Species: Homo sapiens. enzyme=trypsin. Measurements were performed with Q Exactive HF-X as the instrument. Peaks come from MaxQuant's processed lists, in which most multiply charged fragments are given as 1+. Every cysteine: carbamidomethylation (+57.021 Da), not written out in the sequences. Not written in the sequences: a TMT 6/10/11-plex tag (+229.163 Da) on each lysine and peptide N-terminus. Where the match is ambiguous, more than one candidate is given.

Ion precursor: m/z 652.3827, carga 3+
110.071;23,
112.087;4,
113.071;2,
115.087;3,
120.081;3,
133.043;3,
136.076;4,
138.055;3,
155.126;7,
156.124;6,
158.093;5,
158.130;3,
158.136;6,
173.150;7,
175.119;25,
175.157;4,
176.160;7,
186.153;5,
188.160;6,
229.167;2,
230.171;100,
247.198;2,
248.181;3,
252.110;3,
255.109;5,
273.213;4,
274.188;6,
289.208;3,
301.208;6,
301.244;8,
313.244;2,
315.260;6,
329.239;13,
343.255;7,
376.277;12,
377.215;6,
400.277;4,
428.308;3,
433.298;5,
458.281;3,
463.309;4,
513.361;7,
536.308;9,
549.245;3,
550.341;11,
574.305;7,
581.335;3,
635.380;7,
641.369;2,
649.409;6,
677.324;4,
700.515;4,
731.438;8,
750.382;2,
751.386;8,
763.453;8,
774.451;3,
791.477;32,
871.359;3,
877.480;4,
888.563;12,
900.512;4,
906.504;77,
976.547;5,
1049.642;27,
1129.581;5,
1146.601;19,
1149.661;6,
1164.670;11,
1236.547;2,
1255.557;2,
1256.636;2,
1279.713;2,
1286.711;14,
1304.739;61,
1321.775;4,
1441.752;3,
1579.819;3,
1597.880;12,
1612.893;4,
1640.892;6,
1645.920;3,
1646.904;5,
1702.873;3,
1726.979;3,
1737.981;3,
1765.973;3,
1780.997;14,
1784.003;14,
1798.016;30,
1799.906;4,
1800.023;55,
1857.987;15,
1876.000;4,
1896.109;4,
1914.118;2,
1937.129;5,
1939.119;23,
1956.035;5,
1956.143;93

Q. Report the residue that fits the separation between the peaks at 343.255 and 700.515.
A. A difference of 357.260 is observed; it matches lysine (K) with a TMT 6/10/11-plex tag, residue mass 357.258.

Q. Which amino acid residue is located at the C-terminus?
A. Lysine, symbol K.

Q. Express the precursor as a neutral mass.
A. The calculation (m/z − 1.00728) × 3 returns 1954.126 Da.

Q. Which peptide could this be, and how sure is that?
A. IKFSDDRVCK (prob. 90%); VKFTDDRVCK (prob. 5%)

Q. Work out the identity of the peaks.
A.
m/z 112.09: imm. R-NH3
m/z 120.08: imm. F
m/z 133.04: imm. C(cam)
m/z 230.17: tag ion
m/z 315.26: a1
m/z 343.26: b1
m/z 376.28: y1
m/z 536.31: y2
m/z 635.38: y3
m/z 700.52: b2
m/z 774.45: y4-NH3
m/z 791.48: y4
m/z 906.50: y5
m/z 1049.64: b5
m/z 1164.67: b6
m/z 1612.89: y9